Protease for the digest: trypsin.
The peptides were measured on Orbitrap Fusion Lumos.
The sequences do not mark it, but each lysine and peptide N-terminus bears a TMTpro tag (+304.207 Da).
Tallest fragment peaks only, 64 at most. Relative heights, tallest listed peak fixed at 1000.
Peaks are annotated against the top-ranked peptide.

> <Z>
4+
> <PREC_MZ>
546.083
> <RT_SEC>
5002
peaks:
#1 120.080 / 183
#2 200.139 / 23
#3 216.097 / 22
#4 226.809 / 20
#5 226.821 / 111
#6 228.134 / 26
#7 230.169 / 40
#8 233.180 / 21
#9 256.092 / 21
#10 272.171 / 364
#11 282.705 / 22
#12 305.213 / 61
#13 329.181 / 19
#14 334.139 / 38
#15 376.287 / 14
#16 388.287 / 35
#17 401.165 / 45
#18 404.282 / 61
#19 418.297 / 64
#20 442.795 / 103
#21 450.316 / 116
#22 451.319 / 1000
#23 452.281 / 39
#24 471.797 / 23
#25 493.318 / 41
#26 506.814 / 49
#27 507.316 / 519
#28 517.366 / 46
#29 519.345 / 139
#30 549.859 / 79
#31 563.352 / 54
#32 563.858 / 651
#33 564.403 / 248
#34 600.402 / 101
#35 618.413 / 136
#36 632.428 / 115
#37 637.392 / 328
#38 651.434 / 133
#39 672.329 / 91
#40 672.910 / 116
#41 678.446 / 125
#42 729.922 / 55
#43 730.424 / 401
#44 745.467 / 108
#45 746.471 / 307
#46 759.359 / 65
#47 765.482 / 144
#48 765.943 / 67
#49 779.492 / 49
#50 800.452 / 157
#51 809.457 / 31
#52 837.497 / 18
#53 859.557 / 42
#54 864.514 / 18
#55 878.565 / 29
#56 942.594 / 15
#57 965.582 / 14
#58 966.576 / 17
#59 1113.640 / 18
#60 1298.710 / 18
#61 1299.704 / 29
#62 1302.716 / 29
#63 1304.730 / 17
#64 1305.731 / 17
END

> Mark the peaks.
y(1) = 451.32, y(2) = 564.40, y(2)(2+) = 282.71, y(3) = 651.43, y(5) = 837.50, b(1) = 452.28, b(2)(2+) = 442.80, b(3)(2+) = 507.32, b(4)(2+) = 563.86, b(5)(2+) = 637.39, b(6)(2+) = 672.91, b(7)(2+) = 730.42, b(8)(2+) = 765.94, b(9)(2+) = 809.46, b(9)-H2O(2+) = 800.45, FAD internal = 334.14, immonium F = 120.08, cleaved tag = 305.21

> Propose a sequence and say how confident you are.
FKELFADASIK, probability 99%

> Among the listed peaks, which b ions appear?
b1, b2, b3, b4, b5, b6, b7, b8 and b9.

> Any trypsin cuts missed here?
Missed after K2; count 1.

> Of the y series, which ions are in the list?
y1, y2, y3 and y5.

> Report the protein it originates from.
Superoxide dismutase (B9G79_07175, A0A1Z3N7C8), residues 107 to 117.